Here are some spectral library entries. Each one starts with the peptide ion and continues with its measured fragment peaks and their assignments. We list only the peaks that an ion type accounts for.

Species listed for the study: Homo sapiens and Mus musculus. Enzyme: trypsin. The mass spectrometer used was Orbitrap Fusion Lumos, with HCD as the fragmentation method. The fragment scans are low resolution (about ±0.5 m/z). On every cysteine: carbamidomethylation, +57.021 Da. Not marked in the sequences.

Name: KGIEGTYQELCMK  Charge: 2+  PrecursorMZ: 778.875
129.24(55%) y1-H2O
147.22(28%) y1
278.27(44%) y2
281.34(30%) b3-H2O
299.32(40%) b3
428.30(41%) b4
438.26(100%) y3
486.27(32%) y7²⁺
551.21(66%) y4
ID confidence: near certain, 99%

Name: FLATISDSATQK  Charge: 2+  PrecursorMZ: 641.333
147.30(47%) y1
275.28(35%) y2
314.12(51%) b3-H2O
433.43(100%) b4
649.32(89%) y6
650.37(38%) y6 iso1
ID confidence: very likely, 85%

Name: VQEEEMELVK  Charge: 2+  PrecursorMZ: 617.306
129.28(61%) y1-H2O
147.26(59%) y1
200.14(35%) a2
211.29(43%) b2-NH3
228.29(100%) b2
246.24(27%) y2
357.56(30%) b3
359.26(30%) y3
471.52(26%) y4-NH3
488.26(27%) y4
608.33(73%) p-H2O²⁺
619.66(39%) y5
ID confidence: near certain, 99%